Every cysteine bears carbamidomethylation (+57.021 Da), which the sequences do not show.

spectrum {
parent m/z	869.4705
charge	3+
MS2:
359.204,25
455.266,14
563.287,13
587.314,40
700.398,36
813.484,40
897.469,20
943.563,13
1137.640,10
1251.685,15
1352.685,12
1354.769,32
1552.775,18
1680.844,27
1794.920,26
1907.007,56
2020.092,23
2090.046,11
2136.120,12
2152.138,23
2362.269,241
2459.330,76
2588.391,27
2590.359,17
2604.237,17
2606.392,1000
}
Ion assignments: y3 (359.204); b4 (455.266); b10++ (563.287); y5 (587.314); y6 (700.398); y7 (813.484); b16++ (897.469); b14 (1552.775); b15 (1680.844); b17 (1907.007); b18 (2020.092); y19 (2152.138); y21 (2362.269); y22 (2459.330); prec (2606.392)
What it could be:
1. FPPLGTLFDHLNAEQLILDLPSR, 0.99
Formula: C121H188N30O34
Intensity explained: 90%
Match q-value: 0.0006
Protein: DNA replication ATP-dependent helicase/nuclease DNA2 (Dna2, Q6ZQJ5)
Protein positions: 1025-1047
Order taken from the database: P3-L4, G5-H10, L11-E14, D19-L20, P21-R23

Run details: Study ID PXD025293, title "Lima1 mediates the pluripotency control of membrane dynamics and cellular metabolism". This one is from Mus musculus. The sample: treatment: proximity-dependent biotinylation of Lima1 interactors; extract: anti-biotin antibody enrichment of biotinylated peptides. Digest: trypsin. Which instrument? timsTOF Pro. The software merged each recognised isotope cluster into one peak at charge 1.